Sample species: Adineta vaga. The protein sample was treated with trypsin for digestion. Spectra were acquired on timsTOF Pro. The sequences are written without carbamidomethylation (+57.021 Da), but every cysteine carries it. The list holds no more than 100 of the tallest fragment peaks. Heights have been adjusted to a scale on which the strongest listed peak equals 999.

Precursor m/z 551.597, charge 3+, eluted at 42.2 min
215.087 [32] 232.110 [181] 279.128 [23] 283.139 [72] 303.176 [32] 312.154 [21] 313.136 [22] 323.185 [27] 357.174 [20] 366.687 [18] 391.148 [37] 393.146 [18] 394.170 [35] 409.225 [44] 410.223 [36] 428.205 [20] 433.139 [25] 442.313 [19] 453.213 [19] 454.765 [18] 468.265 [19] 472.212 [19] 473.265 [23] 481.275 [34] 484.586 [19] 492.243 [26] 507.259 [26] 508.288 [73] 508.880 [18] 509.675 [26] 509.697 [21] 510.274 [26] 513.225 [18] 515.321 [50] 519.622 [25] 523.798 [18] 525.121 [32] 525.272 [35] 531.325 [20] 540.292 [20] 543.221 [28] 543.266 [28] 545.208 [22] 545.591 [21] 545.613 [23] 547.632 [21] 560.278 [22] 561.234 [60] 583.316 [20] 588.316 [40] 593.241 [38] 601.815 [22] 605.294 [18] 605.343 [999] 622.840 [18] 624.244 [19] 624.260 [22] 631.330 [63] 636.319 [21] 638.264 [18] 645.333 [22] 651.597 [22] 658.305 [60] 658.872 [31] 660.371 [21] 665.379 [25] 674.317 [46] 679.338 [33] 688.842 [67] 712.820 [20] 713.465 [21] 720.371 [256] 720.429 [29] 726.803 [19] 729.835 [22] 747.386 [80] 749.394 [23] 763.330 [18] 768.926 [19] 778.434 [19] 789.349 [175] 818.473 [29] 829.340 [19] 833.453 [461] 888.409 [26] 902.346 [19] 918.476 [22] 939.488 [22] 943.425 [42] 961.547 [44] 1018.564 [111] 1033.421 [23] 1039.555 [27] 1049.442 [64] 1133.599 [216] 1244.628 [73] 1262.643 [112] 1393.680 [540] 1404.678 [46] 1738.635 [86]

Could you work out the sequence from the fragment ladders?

The precursor appears at m/z 551.597 with charge 3+; its neutral mass is 1651.769 Da.

y series, reading in from the C-terminus, initial value water plus a proton (19.018):
y? 409.225: +390.207 = a gap of unknown composition
y? 508.288: +99.063 = V
y? 605.343: +97.055 = P
y? 720.371: +115.028 = D
y? 833.453: +113.082 = L/I
y? 961.547: +128.094 = K
y? 1018.564: +57.017 = G
y? 1133.599: +115.035 = D
y? 1262.643: +129.044 = E
y? 1393.680: +131.037 = M
Between the last y ion and the whole peptide (MH+): 259.10 = a gap, perhaps C(+57.02) + V, or M + Q

Together the steps give <gap 259.10>MEDGKLDPV<gap 390.207>, with each open stretch written as its mass. I and L are not distinguished.

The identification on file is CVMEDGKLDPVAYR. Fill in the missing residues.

259.10: C[+57.0215]V, 259.099 by calculation
390.207: AYR, 390.202 by calculation
Calculated mass 1651.770 Da; observed 1651.769 Da.

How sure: secure, 99%
Fragment annotation: 409.225 y3 | 508.288 y4 | 605.343 y5 | 303.176 y5++ | 720.371 y6 | 833.453 y7 | 961.547 y8 | 481.275 y8++ | 1018.564 y9 | 1133.599 y10 | 1262.643 y11 | 1393.680 y12 | 391.148 b3 | 658.305 b12++ | 588.316 y5-NH3 | 1244.628 y11-H2O | 232.110 a2 | 545.591 prec-H2O+++ | 312.154 int. DPV | 433.139 int. MEDG